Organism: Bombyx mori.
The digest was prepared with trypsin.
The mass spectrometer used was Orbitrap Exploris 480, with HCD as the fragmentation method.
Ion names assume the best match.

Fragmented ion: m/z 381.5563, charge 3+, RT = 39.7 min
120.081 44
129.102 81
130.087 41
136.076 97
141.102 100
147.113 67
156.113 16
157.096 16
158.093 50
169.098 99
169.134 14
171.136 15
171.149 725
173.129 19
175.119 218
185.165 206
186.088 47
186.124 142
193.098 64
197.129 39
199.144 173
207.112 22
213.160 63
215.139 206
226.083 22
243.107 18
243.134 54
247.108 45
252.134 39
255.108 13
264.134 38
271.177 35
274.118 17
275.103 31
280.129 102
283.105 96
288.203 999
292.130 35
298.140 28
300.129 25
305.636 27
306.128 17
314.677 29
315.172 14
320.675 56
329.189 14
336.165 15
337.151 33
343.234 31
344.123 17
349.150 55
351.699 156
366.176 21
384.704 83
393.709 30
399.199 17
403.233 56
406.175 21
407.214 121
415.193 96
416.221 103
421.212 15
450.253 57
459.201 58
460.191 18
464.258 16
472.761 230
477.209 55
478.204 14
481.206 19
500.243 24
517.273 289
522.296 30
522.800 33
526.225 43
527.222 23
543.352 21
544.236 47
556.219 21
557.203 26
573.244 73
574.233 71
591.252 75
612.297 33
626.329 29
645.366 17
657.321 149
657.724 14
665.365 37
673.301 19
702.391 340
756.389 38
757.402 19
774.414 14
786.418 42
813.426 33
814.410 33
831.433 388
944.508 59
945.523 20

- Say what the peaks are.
  y1-NH3 (158.093) | a2 (171.149) | y1 (175.119) | int VL-CO (185.165) | b2 (199.144) | int VL (213.160) | int LE-CO (215.139) | int LE (243.134) | y2-NH3 (271.177) | y2 (288.203) | y5²⁺ (351.699) | y3 (403.233) | y6-H2O²⁺ (407.214) | int K(+57.02)ND (415.193) | y6²⁺ (416.221) | y7²⁺ (472.761) | y4-NH3 (500.243) | y4 (517.273) | y8²⁺ (522.296) | y8²⁺ isotope (522.800) | int EK(+57.02)ND (544.236) | y5 (702.391) | y6-H2O (813.426) | y6-NH3 (814.410) | y6 (831.433) | y7 (944.508)

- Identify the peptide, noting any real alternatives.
  VVLEK(+57.02)NDLR
Confidence: 90%
Alternatives: none in contention

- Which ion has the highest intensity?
  Assignment for m/z 288.203: y2, i.e. the last 2 residues (LR), charge 1+.

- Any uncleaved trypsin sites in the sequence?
  None were missed.

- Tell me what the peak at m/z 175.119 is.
  The ion at m/z 175.119 is y1, corresponding to the last residue (R), charge 1+.

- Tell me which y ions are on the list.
  y1, y2, y3, y4, y5, y6, y7 and y8.